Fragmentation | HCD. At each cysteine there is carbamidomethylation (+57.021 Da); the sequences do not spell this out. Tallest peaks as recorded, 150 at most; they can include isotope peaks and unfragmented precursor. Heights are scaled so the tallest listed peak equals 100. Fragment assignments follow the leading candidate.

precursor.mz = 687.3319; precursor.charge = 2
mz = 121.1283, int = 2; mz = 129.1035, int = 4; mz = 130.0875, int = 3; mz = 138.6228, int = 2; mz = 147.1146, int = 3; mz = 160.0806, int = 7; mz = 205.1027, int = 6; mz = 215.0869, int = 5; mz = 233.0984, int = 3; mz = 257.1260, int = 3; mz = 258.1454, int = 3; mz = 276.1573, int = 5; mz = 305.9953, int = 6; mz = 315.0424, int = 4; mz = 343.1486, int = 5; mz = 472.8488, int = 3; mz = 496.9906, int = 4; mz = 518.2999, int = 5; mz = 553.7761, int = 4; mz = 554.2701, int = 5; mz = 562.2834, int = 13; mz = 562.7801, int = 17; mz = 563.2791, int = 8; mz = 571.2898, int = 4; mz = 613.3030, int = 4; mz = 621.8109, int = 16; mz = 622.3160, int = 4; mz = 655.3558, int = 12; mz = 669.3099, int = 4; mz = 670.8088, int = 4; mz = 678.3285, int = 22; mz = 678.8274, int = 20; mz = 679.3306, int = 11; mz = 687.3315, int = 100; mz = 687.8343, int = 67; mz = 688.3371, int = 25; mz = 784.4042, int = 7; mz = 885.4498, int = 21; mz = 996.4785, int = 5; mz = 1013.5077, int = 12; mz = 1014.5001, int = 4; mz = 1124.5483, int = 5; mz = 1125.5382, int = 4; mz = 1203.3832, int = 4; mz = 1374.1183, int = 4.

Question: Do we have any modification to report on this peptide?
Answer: Nope.

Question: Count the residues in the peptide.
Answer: It has 11 residues.

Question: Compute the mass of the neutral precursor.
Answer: 1372.649 Da. Working: subtract the proton mass 1.00728 from the m/z, then multiply by 2.

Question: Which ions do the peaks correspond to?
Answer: 147.1146 = y1+, 276.1573 = y2+, 518.2999 = y4+, 655.3558 = y5+, 784.4042 = y6+, 885.4498 = y7+, 1013.5077 = y8+, 571.2898 = y9++, 621.8109 = y10++, 233.0984 = b2+, 129.1035 = y1-H2O+, 130.0875 = y1-NH3+, 258.1454 = y2-H2O+, 996.4785 = y8-NH3+, 1124.5483 = y9-NH3+, 562.2834 = y9-H2O++, 562.7801 = y9-NH3++, 613.3030 = y10-NH3++, 215.0869 = b2-H2O+, 343.1486 = b3-H2O+, 205.1027 = a2+, 678.3285 = prec-H2O++, 687.3315 = prec++, 257.1260 = QQ internal, 563.2791 = y9-NH3++ iso1, 622.3160 = y10++ iso1, 678.8274 = prec-H2O++ iso1, 679.3306 = prec-H2O++ iso2, 687.8343 = prec++ iso1, 688.3371 = prec++ iso2

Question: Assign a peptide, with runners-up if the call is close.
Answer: MTQQTEHNKEK (confident, 99%)

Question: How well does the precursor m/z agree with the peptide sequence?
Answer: The m/z calculates to 687.3275, so the error is +6.4 ppm.